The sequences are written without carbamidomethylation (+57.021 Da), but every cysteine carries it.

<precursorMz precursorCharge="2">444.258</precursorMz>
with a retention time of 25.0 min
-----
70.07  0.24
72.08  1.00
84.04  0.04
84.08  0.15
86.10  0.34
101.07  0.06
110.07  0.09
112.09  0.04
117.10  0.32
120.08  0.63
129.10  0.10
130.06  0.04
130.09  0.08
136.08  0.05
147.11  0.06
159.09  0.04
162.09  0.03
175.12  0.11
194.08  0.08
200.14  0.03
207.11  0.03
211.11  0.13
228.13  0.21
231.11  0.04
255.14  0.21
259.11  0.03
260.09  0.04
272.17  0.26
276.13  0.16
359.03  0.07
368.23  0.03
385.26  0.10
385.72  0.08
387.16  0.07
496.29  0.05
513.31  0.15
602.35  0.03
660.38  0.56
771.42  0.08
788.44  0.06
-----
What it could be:
  VQFQIPR (prob. 0.99)
PTMs: none; Intensity explained: 76%; Bond coverage: 6 of 6; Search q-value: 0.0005; From protein: 60S ribosomal protein L3 (PF3D7_1027800, Q8IJC6); Location: 257-263
Fragment matches: 72.08 [immonium V], 120.08 [immonium F], 660.38 [y5], 86.10 [immonium L/I], 272.17 [y2], 70.07 [immonium P], 228.13 [b2], 255.14 [y2-NH3], 276.13 [internal QF], 513.31 [y4], 211.11 [b2-NH3], 175.12 [y1], 385.26 [y3], 771.42 [y6-NH3], 101.07 [immonium Q], 788.44 [y6], 496.29 [y4-NH3], 112.09 [immonium R-NH3], 84.04 [immonium Q-NH3], 368.23 [y3-NH3], 200.14 [a2]

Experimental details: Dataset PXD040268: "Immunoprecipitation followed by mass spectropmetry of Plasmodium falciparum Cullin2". In terms of species, the sample is from Plasmodium falciparum 3D7. Conditions of this sample: material: asexual blood-stage parasites (saponin-isolated); genotype: PfCullin-2-cDDHA knock-in (HA-tagged); treatment: bait PfCullin-2-HA; extract: anti-HA immunoprecipitate. The protease here was trypsin. Which instrument and fragmentation? Q Exactive HF and HCD.